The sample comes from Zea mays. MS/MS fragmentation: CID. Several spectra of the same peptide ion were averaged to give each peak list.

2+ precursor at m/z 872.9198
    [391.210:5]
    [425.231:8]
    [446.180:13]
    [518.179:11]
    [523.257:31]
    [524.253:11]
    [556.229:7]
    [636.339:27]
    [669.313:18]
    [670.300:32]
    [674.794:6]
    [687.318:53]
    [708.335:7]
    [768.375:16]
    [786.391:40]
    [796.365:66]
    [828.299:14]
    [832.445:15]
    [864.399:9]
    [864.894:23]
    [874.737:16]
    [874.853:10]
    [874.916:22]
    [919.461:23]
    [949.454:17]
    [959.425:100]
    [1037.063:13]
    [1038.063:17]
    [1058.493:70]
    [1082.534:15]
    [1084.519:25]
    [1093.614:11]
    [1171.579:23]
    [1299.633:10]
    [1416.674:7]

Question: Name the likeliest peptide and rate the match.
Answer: GSSVDQLVYC(cam)INSFR
Confidence in the match: 0.99
Next best: -

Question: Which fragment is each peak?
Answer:
523.26 → y4
636.34 → y5
796.37 → y6
959.43 → y7
1058.49 → y8
1171.58 → y9
1299.63 → y10
446.18 → b5
687.32 → b7
786.39 → b8
949.45 → b9
391.21 → y3-H2O
556.23 → b6-H2O
669.31 → b7-H2O
670.30 → b7-NH3
768.38 → b8-H2O
864.40 → precursor-NH3++
524.25 → y4 M+1

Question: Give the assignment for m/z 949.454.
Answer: The annotation at m/z 949.454 is b9, which stands for the first 9 residues (GSSVDQLVY), charge 1+.

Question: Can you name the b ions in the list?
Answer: b5, b7, b8 and b9.